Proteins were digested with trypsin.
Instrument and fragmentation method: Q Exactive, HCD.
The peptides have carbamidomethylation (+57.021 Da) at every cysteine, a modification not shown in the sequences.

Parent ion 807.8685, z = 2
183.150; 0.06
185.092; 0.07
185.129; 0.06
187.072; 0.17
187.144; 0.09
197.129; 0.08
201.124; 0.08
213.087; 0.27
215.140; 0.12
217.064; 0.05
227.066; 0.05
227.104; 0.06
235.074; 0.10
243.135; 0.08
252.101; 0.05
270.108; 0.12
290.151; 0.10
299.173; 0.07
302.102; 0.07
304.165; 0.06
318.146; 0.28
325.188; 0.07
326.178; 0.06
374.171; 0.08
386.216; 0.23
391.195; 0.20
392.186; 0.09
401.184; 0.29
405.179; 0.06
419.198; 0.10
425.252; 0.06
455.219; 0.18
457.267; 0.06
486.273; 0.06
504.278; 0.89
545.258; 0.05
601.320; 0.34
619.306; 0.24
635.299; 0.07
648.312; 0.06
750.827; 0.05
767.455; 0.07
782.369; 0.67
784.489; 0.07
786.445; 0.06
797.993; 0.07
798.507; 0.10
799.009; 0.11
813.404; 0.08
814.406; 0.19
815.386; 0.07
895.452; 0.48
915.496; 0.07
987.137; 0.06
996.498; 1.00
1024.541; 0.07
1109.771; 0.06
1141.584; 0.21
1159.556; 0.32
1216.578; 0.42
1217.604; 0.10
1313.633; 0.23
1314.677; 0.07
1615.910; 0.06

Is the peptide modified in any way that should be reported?
No modification to report.

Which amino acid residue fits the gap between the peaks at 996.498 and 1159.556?
Observed 163.058, residue mass 163.063, matched to tyrosine (Y).

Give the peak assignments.
304.17 y2 +ER, 391.20 y3 +S, 504.28 y4 +L, 619.31 y5 +D, 782.37 y6 +Y, 895.45 y7 +L, 996.50 y8 +T, 1159.56 y9 +Y, 1216.58 y10 +G, 1313.63 y11 +P, 187.07 b2 +GE, 302.10 b3 +D, 374.17 y3-NH3, 486.27 y4-H2O, 648.31 y11-H2O^2, 185.09 int. DP-CO, 187.14 int. TL-CO, 197.13 int. TL-H2O, 201.12 int. LS, 213.09 int. DP, 215.14 int. TL, 270.11 int. DPG, 318.15 int. PGY

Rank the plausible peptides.
GEDPGYTLYDLSER (prob. 99%)

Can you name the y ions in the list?
y2, y3, y4, y5, y6, y7, y8, y9, y10 and y11.

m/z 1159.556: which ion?
The peak at m/z 1159.556 is y9: the last 9 residues (YTLYDLSER), charge 1+.

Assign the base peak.
m/z 996.498, ion y8, the last 8 residues (TLYDLSER), charge 1+.

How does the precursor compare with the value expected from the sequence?
The computed m/z is 807.8677; the error is therefore +0.9 ppm.